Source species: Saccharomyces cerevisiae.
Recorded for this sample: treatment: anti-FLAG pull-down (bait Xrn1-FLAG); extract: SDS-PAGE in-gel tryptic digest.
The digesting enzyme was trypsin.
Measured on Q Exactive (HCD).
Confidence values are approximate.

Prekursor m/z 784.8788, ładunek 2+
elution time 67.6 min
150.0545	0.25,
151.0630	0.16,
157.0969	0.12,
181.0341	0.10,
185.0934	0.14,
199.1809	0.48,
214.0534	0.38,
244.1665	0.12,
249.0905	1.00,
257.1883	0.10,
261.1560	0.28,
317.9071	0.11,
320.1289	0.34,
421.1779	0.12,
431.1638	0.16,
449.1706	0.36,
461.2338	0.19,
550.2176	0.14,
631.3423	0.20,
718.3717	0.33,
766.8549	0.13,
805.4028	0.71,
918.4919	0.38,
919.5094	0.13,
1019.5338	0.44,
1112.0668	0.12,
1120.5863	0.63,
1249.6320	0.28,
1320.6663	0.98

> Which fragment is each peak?
b(2)-CH4SO = 185.0934, b(2) = 249.0905, y(2) = 261.1560, b(3) = 320.1289, a(4) = 421.1779, b(4)-H2O = 431.1638, b(4) = 449.1706, y(4) = 461.2338, b(5) = 550.2176, y(6) = 631.3423, y(7) = 718.3717, y(8) = 805.4028, y(9) = 918.4919, y(10) = 1019.5338, y(11) = 1120.5863, y(12) = 1249.6320, y(13) = 1320.6663

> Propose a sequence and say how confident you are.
{"TM[Oxidation]AETTISSGLAENK": "99%"}

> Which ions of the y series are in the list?
y2, y4, y6, y7, y8, y9, y10, y11, y12 and y13.

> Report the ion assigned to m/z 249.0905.
For m/z 249.0905, the assignment is b(2): the first 2 residues (TM), charge 1+.

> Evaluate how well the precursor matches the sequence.
Calculation gives m/z 784.8773, hence an error of +2.0 ppm.